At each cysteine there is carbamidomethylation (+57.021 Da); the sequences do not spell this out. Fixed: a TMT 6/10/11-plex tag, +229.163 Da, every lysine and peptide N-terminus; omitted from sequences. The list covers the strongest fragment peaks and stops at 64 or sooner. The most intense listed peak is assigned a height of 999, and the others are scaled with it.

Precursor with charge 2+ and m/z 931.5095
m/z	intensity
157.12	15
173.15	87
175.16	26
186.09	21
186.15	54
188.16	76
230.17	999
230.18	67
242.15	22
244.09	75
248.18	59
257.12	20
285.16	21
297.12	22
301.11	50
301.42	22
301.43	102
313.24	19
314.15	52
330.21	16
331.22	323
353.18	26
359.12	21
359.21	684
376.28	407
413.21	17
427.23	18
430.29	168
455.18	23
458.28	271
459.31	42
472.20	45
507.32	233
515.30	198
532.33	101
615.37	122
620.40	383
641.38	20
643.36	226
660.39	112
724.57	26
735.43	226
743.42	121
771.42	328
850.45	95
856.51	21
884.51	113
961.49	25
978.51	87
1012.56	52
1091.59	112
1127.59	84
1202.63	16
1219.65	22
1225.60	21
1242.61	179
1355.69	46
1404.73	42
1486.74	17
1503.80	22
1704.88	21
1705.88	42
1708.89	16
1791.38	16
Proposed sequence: EVGQQLQDDLMK 99%
Calculated monoisotopic mass: 1861.0021 Da; Precursor error: +1.3 ppm; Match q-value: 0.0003; Protein match: SLIT-ROBO Rho GTPase-activating protein 2 (Srgap2, Q91Z67); Residues: 144-155; Species: Mus musculus; Order taken from the database: none
Interpreted peaks:
157.12	15	unknown
173.15	87	unknown
175.16	26	unknown
186.09	21	GQ internal
186.15	54	unknown
188.16	76	unknown
230.17	999	intact tag
230.18	67	unknown
242.15	22	QL internal
244.09	75	QD internal
248.18	59	unknown
257.12	20	QQ internal
285.16	21	VGQ internal
297.12	22	unknown
301.11	50	unknown
301.42	22	unknown
301.43	102	unknown
313.24	19	unknown
314.15	52	GQQ internal
330.21	16	unknown
331.22	323	a1
353.18	26	unknown
359.12	21	QDD internal
359.21	684	b1
376.28	407	y1
413.21	17	VGQQ internal
427.23	18	GQQL internal
430.29	168	a2
455.18	23	unknown
458.28	271	b2
459.31	42	unknown
472.20	45	LQDD internal
507.32	233	y2
515.30	198	b3
532.33	101	unknown
615.37	122	a4
620.40	383	y3
641.38	20	unknown
643.36	226	b4
660.39	112	unknown
724.57	26	unknown
735.43	226	y4
743.42	121	a5
771.42	328	b5
850.45	95	y5
856.51	21	a6
884.51	113	b6
961.49	25	y6-NH3
978.51	87	y6
1012.56	52	b7
1091.59	112	y7
1127.59	84	b8
1202.63	16	y8-NH3
1219.65	22	y8
1225.60	21	b9-NH3
1242.61	179	b9
1355.69	46	b10
1404.73	42	y10
1486.74	17	b11
1503.80	22	y11
1704.88	21	unknown
1705.88	42	unknown
1708.89	16	unknown
1791.38	16	unknown

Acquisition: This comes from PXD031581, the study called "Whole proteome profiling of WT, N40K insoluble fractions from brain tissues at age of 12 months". Sample: Mus musculus. Recorded for this sample: run type: fraction series; material: hippocampus; time: 12 months of age; extract: RIPA-insoluble fraction (8 M urea, 2% SDS); tmt mix: wild type and N40K transgenic; fraction: 32. Enzyme used for proteolysis: trypsin. Mass spectrometer: Q Exactive HF. Fragmentation method: HCD.